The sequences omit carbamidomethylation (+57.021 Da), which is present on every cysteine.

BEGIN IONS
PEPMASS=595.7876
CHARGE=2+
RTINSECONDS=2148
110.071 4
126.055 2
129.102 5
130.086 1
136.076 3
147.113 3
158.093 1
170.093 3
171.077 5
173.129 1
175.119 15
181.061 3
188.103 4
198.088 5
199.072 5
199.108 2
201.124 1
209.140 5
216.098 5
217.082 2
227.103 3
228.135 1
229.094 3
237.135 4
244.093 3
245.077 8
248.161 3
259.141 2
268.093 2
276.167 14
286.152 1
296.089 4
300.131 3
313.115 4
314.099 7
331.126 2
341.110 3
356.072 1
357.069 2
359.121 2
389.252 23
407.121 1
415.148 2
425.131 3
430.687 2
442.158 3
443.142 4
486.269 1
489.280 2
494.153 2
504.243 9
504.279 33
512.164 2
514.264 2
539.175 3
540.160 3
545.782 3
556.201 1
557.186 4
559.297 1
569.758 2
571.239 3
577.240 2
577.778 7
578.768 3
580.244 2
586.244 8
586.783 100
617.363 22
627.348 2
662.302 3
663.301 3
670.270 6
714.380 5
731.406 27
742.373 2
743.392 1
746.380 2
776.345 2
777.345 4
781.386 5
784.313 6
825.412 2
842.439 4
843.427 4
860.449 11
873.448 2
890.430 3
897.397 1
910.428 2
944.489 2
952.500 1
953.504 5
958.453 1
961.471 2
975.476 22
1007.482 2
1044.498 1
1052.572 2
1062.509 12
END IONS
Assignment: QSDENLDLTR
How sure: 99%
Elemental formula: C47H79N15O21; Matched intensity: 69%; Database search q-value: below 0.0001; Organism: Cricetulus griseus; Neutral mass: 1189.561 Da
What each peak is: y1 at 175.12 | y2 at 276.17 | y3 at 389.25 | y4 at 504.28 | y5 at 617.36 | y6 at 731.41 | y7 at 860.45 | y8 at 975.48 | y9 at 1062.51 | b2 at 216.10 | b3 at 331.13 | y1-17 at 158.09 | y2-17 at 259.14 | y4-18 at 486.27 | y6-17 at 714.38 | y7-18 at 842.44 | y7-17 at 843.43 | y8-17 at 958.45 | y9-18 at 1044.50 | b2-18 at 198.09 | b2-17 at 199.07 | b3-18 at 313.12 | b3-17 at 314.10 | b4-18 at 442.16 | b4-17 at 443.14 | b5-18 at 556.20 | b5-17 at 557.19 | b6-17 at 670.27 | b7-18 at 784.31 | b8-18 at 897.40 | a2 at 188.10 | prec-18^2 at 586.78 | int. DE-28 at 217.08 | int. NL at 228.14 | int. EN at 244.09 | int. DE at 245.08 | int. DEN-18 at 341.11 | int. DEN at 359.12

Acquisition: The sample originates from Cricetulus griseus. Sample conditions: strain: CHO-K1GS (non-antibody producing); material: cell pellet; medium: CD FortiCHO with 4 mM L-glutamine; treatment: cycloheximide before harvest; dose: 100 µg/ml for 5 min; time: 96 h (exponential phase). For digestion, trypsin was used. The fragmentation method was HCD, and the measurements were made on Orbitrap Eclipse.